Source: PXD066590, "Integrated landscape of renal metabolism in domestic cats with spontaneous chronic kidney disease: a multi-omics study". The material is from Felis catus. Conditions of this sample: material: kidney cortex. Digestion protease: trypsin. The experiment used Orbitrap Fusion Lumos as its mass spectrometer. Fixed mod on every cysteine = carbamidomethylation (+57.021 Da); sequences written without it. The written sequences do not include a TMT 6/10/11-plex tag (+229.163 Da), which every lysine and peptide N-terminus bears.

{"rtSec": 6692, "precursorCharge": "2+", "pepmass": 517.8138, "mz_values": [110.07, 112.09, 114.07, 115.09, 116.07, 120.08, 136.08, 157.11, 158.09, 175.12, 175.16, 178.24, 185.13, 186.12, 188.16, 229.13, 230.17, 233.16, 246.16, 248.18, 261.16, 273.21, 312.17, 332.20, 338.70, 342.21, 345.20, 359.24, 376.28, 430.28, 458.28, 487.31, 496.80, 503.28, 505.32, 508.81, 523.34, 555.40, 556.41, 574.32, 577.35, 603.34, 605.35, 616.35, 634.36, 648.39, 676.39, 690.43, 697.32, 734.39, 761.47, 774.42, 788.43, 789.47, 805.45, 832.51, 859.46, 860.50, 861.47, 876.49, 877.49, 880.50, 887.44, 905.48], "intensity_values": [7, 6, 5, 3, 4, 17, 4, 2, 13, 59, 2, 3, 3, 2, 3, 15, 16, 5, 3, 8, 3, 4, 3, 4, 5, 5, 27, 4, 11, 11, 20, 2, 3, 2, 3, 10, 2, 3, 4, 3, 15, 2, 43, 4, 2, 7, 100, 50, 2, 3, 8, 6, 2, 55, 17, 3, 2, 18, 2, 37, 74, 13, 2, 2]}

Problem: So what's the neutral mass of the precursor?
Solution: The calculation (m/z − 1.00728) × 2 returns 1033.613 Da.

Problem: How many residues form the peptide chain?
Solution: 7 residues long.

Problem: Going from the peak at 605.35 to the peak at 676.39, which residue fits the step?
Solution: Spacing 71.04 -> alanine (A), residue mass 71.04.

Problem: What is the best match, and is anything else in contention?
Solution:
#1 DLFALAR (high, 99%)

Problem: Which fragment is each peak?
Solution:
676.39 → b4+
175.12 → y1+
789.47 → b5+
690.43 → y6+
605.35 → b3+
345.20 → b1+
458.28 → b2+
860.50 → b6+
120.08 → immonium F
230.17 → tag ion
577.35 → y5+
229.13 → y2-NH3+
158.09 → y1-NH3+
508.81 → precursor-H2O++
761.47 → a5+
648.39 → a4+
112.09 → immonium R-NH3
342.21 → y3-NH3+
233.16 → int(LF-CO)
332.20 → int(LFA)
359.24 → y3+
246.16 → y2+
832.51 → a6+
185.13 → int(AL)
261.16 → int(LF)
157.11 → y1-H2O+

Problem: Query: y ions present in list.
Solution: y1, y2, y3, y5 and y6.

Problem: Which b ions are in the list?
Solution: b1, b2, b3, b4, b5 and b6.